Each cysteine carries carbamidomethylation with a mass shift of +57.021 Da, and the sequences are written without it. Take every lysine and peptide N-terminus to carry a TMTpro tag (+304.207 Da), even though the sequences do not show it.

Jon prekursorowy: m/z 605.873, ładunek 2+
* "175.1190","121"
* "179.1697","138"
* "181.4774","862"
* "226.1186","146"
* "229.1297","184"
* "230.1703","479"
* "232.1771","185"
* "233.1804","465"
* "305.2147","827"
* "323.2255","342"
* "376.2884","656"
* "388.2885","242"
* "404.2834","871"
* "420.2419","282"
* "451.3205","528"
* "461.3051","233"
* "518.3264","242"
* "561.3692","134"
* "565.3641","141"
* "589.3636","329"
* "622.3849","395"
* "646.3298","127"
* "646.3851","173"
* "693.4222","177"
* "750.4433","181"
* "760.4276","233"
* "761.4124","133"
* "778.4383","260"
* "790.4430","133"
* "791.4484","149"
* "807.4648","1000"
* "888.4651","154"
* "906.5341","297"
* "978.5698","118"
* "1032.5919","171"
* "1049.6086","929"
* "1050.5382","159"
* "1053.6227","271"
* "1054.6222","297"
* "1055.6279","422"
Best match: VGGAGNK [0.99]
PTMs: only the fixed ones
Formula: C40[13C]14H93N11[15N]4O15
Calculated monoisotopic mass: 1209.7327 Da
Matched intensity: 47%
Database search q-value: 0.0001
Measured neutral mass: 1209.731 Da
Residues whose order the peaks leave open: none
Assignments:
| m/z | ion |
|---|---|
| 305.2147 | cleaved tag |
| 376.2884 | a1+ |
| 404.2834 | b1+ |
| 451.3205 | y1+ |
| 461.3051 | b2+ |
| 518.3264 | b3+ |
| 561.3692 | a4+ |
| 565.3641 | y2+ |
| 589.3636 | b4+ |
| 622.3849 | y3+ |
| 646.3851 | b5+ |
| 693.4222 | y4+ |
| 750.4433 | y5+ |
| 760.4276 | b6+ |
| 790.4430 | y6-NH3+ |
| 807.4648 | y6+ |

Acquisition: Species listed for the study: Homo sapiens and Mus musculus. Digestion of the proteins employed trypsin. Peptides were fragmented with HCD and the spectra were recorded on Orbitrap Eclipse.